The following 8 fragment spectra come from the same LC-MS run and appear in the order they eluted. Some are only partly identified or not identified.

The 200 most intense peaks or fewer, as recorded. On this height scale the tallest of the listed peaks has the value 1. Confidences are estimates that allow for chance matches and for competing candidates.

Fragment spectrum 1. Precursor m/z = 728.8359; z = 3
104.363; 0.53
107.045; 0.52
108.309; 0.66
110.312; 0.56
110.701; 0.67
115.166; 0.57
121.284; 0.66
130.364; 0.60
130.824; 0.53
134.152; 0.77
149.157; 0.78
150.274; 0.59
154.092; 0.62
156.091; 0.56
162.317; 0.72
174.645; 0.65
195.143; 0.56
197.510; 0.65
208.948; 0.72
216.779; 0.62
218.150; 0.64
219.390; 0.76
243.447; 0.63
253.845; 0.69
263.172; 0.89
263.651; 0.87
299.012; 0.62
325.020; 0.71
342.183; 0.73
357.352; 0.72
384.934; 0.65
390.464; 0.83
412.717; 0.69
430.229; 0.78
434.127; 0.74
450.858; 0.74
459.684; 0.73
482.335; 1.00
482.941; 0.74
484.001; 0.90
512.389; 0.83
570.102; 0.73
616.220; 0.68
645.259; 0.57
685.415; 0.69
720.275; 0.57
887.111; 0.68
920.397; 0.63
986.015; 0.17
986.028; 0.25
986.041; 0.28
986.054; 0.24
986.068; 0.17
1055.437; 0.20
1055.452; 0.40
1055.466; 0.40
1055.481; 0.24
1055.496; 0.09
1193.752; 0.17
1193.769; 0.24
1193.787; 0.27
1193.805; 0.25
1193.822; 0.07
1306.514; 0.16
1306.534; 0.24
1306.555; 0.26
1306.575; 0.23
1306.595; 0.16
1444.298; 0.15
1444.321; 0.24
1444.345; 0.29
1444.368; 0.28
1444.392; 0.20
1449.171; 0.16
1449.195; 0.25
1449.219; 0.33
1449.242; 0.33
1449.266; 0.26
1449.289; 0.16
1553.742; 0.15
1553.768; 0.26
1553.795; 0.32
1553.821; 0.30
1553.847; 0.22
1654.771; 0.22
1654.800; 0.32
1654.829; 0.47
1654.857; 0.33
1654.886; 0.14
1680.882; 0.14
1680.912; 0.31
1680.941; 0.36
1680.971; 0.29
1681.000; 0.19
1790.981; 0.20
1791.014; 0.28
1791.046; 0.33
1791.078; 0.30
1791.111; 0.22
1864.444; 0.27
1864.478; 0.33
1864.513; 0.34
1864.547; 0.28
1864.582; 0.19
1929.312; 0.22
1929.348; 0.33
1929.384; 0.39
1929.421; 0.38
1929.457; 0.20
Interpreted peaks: none
Top hit: no peptide assigned
Neutral mass: 2183.486 Da

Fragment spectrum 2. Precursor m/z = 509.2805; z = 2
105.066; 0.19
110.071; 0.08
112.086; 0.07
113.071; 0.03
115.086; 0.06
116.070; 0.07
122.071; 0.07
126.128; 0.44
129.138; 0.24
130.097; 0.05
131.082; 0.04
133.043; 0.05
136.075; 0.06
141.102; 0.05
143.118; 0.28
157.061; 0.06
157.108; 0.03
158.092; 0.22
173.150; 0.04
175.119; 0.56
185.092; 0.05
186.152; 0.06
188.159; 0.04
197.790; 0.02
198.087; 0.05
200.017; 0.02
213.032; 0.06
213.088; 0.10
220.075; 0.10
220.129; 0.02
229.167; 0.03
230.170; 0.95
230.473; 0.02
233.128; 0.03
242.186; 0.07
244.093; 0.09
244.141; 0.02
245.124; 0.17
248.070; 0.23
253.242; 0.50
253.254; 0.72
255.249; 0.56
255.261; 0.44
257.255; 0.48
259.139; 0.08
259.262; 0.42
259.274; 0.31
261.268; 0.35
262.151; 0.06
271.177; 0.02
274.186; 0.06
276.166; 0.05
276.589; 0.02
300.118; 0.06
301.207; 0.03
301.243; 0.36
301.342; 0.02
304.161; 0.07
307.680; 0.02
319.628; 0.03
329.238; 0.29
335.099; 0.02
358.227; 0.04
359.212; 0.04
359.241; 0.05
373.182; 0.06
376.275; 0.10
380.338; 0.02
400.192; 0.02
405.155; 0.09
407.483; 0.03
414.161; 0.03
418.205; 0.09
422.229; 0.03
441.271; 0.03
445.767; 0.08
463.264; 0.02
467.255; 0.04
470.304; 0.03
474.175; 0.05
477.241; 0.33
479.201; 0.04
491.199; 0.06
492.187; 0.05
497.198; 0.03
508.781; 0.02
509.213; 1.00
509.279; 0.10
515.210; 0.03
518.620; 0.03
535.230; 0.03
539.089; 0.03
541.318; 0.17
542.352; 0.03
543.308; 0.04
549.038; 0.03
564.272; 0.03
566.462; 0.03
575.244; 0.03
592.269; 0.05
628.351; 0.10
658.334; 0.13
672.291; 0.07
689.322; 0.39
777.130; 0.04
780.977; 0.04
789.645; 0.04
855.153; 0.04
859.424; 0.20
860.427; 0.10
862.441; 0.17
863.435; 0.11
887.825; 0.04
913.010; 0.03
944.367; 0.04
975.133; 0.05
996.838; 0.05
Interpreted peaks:
m/z 175.119: y1
m/z 276.166: y2
m/z 477.241: y4
m/z 592.269: y5
m/z 689.322: y6
m/z 329.238: b1
m/z 541.318: b3
m/z 628.351: b4
m/z 157.108: y1-H2O
m/z 158.092: y1-NH3
m/z 259.139: y2-NH3
m/z 373.182: y3-NH3
m/z 575.244: y5-NH3
m/z 672.291: y6-NH3
m/z 301.243: a1
m/z 509.279: precursor++
m/z 300.118: internal-PDS
m/z 414.161: internal-PDSN
m/z 515.210: internal-PDSNT
m/z 112.086: imm(R-NH3)
m/z 230.170: tag ion
m/z 126.128: tag reporter
m/z 129.138: tag reporter
Top hit: [TMT6plex]-VPDSNTR (85%)
Mass error: +1.1 ppm
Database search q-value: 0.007
From protein: CUB domain-containing protein (MGAL_10B008137, A0A8B6HGF1)
Neutral mass: 1016.546 Da

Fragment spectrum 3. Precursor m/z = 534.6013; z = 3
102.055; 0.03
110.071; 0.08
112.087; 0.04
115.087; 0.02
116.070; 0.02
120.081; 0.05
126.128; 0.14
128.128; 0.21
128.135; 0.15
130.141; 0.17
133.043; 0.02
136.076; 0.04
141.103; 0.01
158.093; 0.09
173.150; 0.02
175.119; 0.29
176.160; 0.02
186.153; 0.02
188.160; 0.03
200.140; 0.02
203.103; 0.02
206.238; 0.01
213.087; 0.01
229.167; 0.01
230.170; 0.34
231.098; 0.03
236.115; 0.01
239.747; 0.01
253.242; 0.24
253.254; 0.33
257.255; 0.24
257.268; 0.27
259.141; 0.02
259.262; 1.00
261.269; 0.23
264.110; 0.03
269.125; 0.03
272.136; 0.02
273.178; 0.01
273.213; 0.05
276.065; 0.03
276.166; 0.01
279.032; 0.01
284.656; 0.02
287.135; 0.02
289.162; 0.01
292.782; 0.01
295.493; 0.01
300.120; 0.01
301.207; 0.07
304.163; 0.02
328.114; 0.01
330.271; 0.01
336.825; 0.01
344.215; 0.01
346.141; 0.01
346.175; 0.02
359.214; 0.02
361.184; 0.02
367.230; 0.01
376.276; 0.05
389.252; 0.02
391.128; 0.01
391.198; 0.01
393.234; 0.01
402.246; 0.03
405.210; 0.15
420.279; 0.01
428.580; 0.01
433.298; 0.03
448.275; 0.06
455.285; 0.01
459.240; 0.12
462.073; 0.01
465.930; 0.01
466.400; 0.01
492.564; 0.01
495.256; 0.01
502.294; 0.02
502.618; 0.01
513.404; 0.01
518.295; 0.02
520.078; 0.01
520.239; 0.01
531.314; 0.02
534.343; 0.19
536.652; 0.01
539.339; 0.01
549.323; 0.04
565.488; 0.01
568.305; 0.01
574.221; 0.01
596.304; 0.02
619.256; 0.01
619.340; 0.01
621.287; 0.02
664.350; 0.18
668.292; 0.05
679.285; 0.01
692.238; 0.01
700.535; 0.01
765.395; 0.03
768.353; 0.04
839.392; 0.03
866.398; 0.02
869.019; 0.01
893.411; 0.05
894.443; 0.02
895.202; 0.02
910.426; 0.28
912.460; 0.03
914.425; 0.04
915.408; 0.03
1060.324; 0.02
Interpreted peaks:
m/z 175.119: y1
m/z 276.166: y2
m/z 389.252: y3
m/z 518.295: y4
m/z 619.340: y5
m/z 893.411: y7
m/z 344.215: b1
m/z 459.240: b2
m/z 596.304: b3
m/z 158.093: y1-NH3
m/z 259.141: y2-NH3
m/z 621.287: y10-NH3++
m/z 568.305: a3
m/z 102.055: imm(E)
m/z 110.071: imm(H)
m/z 112.087: imm(R-NH3)
m/z 133.043: imm(C(cam))
m/z 230.170: tag ion
m/z 126.128: tag reporter
m/z 128.128: tag reporter
m/z 128.135: tag reporter
m/z 130.141: tag reporter
Top hit: [TMT6plex]-NDHLNC[Carbamidomethyl]TELTR (90%)
Mass error: -0.6 ppm
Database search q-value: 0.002
From protein: OTU domain-containing protein (MGAL_10B059313, A0A8B6EVV0)
Neutral mass: 1600.782 Da

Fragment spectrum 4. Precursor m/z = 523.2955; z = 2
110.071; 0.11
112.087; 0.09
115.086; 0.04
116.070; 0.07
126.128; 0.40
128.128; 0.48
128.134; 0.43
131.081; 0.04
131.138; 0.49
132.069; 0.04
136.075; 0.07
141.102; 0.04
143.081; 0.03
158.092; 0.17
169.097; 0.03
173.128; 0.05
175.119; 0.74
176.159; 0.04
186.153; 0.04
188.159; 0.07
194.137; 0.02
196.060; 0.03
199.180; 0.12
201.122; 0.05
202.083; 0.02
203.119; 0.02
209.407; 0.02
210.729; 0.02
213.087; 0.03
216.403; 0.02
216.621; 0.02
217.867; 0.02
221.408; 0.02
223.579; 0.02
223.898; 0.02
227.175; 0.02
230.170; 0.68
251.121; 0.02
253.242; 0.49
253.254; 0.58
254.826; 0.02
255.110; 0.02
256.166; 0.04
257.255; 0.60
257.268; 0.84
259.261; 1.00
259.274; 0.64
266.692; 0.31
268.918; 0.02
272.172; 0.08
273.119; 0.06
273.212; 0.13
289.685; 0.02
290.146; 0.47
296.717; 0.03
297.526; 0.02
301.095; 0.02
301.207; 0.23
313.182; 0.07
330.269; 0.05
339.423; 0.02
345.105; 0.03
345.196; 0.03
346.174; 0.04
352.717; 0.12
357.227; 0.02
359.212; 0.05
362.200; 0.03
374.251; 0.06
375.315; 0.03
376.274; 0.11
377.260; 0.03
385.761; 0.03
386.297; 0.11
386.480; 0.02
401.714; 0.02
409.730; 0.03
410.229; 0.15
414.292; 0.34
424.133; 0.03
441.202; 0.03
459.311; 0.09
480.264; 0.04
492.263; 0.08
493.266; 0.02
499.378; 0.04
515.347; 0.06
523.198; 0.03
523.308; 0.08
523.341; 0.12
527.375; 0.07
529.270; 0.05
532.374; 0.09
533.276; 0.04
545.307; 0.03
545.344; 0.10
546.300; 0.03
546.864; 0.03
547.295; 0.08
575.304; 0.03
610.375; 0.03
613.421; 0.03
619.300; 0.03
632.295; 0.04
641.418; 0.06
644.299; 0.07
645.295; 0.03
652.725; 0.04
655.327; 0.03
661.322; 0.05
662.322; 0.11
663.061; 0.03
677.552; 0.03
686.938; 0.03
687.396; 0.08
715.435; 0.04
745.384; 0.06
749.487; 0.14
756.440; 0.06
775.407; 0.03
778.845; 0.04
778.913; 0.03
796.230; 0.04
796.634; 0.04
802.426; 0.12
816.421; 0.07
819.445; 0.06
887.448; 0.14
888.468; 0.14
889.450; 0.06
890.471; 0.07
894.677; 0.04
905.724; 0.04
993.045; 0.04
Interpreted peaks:
m/z 175.119: y1
m/z 290.146: y2
m/z 632.295: y5
m/z 745.384: y6
m/z 301.207: b1
m/z 414.292: b2
m/z 527.375: b3
m/z 641.418: b4
m/z 756.440: b5
m/z 158.092: y1-NH3
m/z 273.119: y2-NH3
m/z 273.212: a1
m/z 386.297: a2
m/z 499.378: a3
m/z 613.421: a4
m/z 345.105: internal-NDD
m/z 112.087: imm(R-NH3)
m/z 230.170: tag ion
m/z 126.128: tag reporter
m/z 128.128: tag reporter
m/z 128.134: tag reporter
m/z 131.138: tag reporter
Top hit: [TMT6plex]-AIINDDR (75%)
Neutral mass: 1044.576 Da

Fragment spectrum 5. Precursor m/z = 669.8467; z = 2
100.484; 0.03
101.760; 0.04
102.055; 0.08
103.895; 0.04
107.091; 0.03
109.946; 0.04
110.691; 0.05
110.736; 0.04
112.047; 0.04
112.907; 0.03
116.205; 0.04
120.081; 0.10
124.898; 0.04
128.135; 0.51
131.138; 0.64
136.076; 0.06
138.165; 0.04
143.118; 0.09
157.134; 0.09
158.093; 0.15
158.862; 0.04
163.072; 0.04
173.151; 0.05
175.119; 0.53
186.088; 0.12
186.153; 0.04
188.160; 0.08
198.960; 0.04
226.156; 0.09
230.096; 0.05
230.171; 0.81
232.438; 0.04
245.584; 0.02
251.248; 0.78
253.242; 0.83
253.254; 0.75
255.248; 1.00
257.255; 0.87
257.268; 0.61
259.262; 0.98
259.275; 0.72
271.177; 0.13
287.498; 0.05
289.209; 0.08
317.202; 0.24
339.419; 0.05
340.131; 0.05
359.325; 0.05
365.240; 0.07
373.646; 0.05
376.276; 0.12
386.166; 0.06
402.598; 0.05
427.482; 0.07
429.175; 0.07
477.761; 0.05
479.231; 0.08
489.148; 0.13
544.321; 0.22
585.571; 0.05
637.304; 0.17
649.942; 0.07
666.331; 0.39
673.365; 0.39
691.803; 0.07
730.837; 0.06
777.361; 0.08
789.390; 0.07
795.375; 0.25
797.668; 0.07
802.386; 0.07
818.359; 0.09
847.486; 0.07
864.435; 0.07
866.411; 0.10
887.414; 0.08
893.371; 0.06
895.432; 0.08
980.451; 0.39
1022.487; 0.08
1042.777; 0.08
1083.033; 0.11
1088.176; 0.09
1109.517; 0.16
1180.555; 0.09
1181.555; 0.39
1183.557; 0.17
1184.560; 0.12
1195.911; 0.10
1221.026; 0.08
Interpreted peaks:
m/z 175.119: y1
m/z 544.321: y6
m/z 673.365: y7
m/z 1022.487: y10
m/z 317.202: b1
m/z 666.331: b4
m/z 795.375: b5
m/z 866.411: b6
m/z 980.451: b8
m/z 158.093: y1-NH3
m/z 271.177: y2-NH3
m/z 777.361: b5-H2O
m/z 289.209: a1
m/z 186.088: internal-AGG
m/z 102.055: imm(E)
m/z 120.081: imm(F)
m/z 230.171: tag ion
m/z 128.135: tag reporter
m/z 131.138: tag reporter
Top hit: [TMT6plex]-SFSDEAGGAIR (85%)
Mass error: +0.8 ppm
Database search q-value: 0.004
Neutral mass: 1337.679 Da

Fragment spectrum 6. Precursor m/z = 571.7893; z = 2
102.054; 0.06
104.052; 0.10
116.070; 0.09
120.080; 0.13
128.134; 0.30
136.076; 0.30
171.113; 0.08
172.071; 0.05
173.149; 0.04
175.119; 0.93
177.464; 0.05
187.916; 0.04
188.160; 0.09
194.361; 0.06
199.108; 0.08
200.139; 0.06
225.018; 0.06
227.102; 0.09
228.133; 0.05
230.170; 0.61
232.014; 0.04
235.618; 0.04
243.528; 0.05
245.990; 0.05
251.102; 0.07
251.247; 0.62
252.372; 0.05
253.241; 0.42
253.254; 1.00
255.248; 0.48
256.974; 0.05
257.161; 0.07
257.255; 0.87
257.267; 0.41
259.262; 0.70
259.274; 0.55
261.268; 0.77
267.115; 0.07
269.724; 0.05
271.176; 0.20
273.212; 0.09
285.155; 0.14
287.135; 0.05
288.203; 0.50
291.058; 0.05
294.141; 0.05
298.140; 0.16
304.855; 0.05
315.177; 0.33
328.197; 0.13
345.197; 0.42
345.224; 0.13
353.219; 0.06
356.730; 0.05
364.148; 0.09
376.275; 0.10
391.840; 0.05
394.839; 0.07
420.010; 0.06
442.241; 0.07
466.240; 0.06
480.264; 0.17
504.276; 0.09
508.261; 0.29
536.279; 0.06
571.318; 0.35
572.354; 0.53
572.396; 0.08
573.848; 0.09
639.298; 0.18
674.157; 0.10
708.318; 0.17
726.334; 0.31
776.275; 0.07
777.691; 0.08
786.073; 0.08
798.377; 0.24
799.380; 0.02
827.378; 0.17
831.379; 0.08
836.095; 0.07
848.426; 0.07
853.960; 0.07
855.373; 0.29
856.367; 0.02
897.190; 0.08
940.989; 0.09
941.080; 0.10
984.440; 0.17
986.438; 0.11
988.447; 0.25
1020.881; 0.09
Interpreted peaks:
m/z 175.119: y1
m/z 288.203: y2
m/z 504.276: y4
m/z 798.377: y6
m/z 345.197: b1
m/z 508.261: b2
m/z 639.298: b3
m/z 726.334: b4
m/z 855.373: b5
m/z 271.176: y2-NH3
m/z 708.318: b4-H2O
m/z 480.264: a2
m/z 827.378: a5
m/z 102.054: imm(E)
m/z 104.052: imm(M)
m/z 136.076: imm(Y)
m/z 230.170: tag ion
m/z 128.134: tag reporter
m/z 799.380: y6 M+1
Top hit: [TMT6plex]-DYMSEIR (75%)
Neutral mass: 1141.564 Da

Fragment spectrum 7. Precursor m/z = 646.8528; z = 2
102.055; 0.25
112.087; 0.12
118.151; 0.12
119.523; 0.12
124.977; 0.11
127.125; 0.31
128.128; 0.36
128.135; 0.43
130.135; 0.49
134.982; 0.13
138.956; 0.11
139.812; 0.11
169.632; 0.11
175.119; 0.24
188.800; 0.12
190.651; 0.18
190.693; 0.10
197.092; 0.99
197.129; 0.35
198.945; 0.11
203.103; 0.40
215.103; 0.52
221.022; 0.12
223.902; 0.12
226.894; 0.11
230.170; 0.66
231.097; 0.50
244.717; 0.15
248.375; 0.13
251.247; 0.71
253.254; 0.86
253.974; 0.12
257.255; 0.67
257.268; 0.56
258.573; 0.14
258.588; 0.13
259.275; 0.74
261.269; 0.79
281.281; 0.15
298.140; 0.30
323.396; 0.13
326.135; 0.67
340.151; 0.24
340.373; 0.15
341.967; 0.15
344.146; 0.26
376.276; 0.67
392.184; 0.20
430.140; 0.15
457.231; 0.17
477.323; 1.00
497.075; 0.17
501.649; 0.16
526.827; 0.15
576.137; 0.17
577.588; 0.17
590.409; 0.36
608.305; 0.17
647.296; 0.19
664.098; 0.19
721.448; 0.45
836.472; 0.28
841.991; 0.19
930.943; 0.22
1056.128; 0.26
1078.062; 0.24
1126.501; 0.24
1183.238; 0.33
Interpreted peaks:
m/z 376.276: y1
m/z 477.323: y2
m/z 590.409: y3
m/z 721.448: y4
m/z 836.472: y5
m/z 215.103: b2
m/z 344.146: b3
m/z 457.231: b4
m/z 197.092: b2-H2O
m/z 326.135: b3-H2O
m/z 102.055: imm(E)
m/z 230.170: tag ion
m/z 127.125: tag reporter
m/z 128.128: tag reporter
m/z 128.135: tag reporter
m/z 130.135: tag reporter
Top hit: [Acetyl]-ATEIDMITK[TMT6plex] (98%)
Mass error: +1.1 ppm
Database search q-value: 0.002
From protein: Uncharacterized protein (MGAL_10B091031, A0A8B6BW23)
Neutral mass: 1291.691 Da

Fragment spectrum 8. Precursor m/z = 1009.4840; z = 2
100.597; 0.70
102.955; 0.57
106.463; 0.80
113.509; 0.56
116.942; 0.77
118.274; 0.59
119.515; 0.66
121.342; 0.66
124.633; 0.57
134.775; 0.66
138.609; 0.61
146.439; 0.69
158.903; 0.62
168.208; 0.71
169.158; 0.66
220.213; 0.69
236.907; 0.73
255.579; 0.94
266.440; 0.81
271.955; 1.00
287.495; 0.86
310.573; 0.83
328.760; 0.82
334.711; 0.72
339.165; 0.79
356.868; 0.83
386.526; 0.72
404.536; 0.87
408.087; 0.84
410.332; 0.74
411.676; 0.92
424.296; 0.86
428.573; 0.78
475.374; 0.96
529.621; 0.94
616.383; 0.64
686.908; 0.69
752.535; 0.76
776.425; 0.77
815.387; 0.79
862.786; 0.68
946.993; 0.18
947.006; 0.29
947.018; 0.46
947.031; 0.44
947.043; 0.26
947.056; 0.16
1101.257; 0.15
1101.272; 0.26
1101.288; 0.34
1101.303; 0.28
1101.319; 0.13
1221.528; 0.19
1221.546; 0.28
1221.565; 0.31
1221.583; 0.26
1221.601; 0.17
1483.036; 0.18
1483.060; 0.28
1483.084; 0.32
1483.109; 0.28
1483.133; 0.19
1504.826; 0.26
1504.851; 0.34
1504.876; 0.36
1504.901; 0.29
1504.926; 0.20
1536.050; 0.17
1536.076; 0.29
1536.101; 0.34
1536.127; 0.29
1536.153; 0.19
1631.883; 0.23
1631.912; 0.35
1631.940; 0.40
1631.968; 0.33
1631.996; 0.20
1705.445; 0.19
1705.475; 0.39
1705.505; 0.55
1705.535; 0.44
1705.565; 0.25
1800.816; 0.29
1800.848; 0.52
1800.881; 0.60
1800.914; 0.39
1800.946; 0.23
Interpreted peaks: none
Top hit: not identified
Neutral mass: 2016.953 Da

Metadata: Taxonomy: Mytilus galloprovincialis. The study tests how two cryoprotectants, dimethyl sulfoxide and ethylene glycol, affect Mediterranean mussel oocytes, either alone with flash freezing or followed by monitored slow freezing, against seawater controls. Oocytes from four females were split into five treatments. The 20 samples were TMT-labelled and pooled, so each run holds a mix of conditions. The sample: material: oocytes; multiplexed conditions: seawater control, DMSO 1.5 M, ethylene glycol 1.5 M, each cryoprotectant with flash freezing or monitored slow freezing; fraction: 2. Cleavage enzyme: trypsin. Mass spectrometer used: LTQ Orbitrap Elite.